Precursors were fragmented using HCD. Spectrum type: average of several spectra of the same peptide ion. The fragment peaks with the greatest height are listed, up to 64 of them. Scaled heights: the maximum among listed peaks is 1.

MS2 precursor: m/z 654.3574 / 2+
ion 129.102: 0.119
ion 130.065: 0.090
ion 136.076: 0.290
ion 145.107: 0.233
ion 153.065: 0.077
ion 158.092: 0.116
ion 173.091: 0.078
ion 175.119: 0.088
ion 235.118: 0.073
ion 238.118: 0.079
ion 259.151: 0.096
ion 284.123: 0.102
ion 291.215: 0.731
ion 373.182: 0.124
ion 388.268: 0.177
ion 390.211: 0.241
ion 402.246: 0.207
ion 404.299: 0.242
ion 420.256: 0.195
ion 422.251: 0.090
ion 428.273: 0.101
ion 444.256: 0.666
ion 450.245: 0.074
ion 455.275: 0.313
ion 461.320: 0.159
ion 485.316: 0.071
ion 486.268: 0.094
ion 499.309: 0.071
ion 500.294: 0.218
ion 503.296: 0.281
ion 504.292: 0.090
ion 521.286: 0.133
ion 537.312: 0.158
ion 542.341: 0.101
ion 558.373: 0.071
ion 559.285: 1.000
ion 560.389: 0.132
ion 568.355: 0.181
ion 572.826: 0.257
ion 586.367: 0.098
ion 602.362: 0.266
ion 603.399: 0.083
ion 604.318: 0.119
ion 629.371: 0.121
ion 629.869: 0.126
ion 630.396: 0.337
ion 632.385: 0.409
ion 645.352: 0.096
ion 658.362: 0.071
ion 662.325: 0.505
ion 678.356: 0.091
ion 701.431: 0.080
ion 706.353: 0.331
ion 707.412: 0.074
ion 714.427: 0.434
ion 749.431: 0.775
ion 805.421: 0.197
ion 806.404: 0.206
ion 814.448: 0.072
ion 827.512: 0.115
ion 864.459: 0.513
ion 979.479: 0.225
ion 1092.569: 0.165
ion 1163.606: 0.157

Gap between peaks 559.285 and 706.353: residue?
The separation is 147.068, consistent with phenylalanine (F) at residue mass 147.068.

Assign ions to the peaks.
cleaved tag = 145.107; y1-NH3 = 158.092; y1 = 175.119; y4-NH3 = 373.182; y4 = 390.211; b3 = 444.256; y5-NH3 = 486.268; y5 = 503.296; y5 13C = 504.292; b4 = 559.285; y6 = 602.362; precursor-H2O²⁺ = 645.352; a5 = 678.356; b5 = 706.353; y7 = 749.431; b6 = 805.421; y8 = 864.459; y9 = 979.479; y10 = 1092.569

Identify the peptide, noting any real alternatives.
[iTRAQ4plex]-ALDDFVLGSAR (99%)

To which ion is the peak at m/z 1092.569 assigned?
That's y10 at m/z 1092.569, in other words the last 10 residues (LDDFVLGSAR), charge 1+.

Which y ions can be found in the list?
y1, y4, y5, y6, y7, y8, y9 and y10.

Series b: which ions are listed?
b3, b4, b5 and b6.